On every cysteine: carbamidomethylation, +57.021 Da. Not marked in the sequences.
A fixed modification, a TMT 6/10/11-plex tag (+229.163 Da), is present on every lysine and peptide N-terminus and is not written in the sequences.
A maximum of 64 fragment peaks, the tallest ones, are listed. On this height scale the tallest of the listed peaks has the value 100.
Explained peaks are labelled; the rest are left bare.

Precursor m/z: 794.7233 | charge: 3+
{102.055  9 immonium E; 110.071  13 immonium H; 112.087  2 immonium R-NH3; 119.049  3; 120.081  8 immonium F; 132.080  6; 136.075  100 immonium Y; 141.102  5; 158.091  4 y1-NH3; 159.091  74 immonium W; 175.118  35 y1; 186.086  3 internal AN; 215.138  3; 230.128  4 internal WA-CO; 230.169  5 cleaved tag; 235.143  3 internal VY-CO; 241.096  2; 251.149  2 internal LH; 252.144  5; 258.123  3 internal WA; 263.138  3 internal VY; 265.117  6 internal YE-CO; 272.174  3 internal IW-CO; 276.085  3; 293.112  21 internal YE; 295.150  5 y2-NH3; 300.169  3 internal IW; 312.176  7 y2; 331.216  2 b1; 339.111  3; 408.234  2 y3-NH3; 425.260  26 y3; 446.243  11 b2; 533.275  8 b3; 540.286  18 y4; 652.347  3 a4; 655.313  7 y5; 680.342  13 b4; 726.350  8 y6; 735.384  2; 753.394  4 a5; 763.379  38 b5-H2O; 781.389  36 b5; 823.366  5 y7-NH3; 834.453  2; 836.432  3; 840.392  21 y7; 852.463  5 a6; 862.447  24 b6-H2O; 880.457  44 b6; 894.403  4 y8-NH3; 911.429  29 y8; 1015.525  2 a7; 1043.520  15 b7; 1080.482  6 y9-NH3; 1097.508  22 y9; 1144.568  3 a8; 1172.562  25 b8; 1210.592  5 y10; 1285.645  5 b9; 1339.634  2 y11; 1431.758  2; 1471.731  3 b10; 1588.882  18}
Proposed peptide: TDSFTVYEIWANADDLHR, confident
Modifications: only the fixed ones
Share of listed intensity explained: 93%
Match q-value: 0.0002
Source protein: Uncharacterized protein (NEMVEDRAFT_v1g248025, A7SXZ3)
Species: Nematostella vectensis
Neutral mass: 2381.148 Da
Stretches of unproven order: none

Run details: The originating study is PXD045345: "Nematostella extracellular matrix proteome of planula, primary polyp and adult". The sample was prepared from Nematostella vectensis. Conditions of this sample: material: decellularized mesoglea (extracellular matrix). Protease used: trypsin. Which instrument? Q Exactive.